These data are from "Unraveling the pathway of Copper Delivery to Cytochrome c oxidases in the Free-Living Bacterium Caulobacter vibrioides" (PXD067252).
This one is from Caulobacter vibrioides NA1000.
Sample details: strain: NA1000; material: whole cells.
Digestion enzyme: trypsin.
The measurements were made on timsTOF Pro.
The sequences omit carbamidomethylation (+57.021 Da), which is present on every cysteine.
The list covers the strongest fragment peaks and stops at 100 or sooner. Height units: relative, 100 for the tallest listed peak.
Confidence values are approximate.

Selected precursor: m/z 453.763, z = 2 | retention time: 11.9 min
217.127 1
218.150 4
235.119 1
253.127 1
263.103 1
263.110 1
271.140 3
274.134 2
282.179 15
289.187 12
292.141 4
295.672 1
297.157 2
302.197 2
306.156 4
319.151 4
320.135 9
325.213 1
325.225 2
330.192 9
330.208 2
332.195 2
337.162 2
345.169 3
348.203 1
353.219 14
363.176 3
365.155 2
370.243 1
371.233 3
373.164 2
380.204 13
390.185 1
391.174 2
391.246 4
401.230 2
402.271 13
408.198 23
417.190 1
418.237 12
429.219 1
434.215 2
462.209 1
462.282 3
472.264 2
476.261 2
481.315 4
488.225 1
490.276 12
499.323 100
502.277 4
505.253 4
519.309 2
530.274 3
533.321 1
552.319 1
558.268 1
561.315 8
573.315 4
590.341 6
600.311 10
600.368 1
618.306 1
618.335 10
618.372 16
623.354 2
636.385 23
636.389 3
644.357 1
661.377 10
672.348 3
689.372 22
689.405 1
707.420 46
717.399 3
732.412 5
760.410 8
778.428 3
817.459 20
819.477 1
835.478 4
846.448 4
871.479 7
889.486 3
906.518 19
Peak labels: y2 +AK (218.150), y3 +A (289.187), y4 +L (402.271), y5 +P (499.323), y6 +H (636.385), y7 +A (707.420), y8 +Q (835.478), b3 +AQA (271.140), b4 +H (408.198), b5 +P (505.253), b5²⁺ (253.127), b6 +L (618.335), b7 +A (689.372), b8 +A (760.410), b4-H2O (390.185), b4-NH3 (391.174), b5-NH3 (488.225), b7-NH3 (672.348), a4 (380.204), a6 (590.341), a7 (661.377), a8 (732.412), parent (906.518), HP internal (235.119), PLA internal (282.179), AHP internal (306.156), QAH internal (337.162), HPL internal (348.203), PLAA internal (353.219), QAHP internal (434.215)
Rank 1: AQAHPLAAK
ID confidence: 99%
Next best: none
Bonds covered: 8 of 8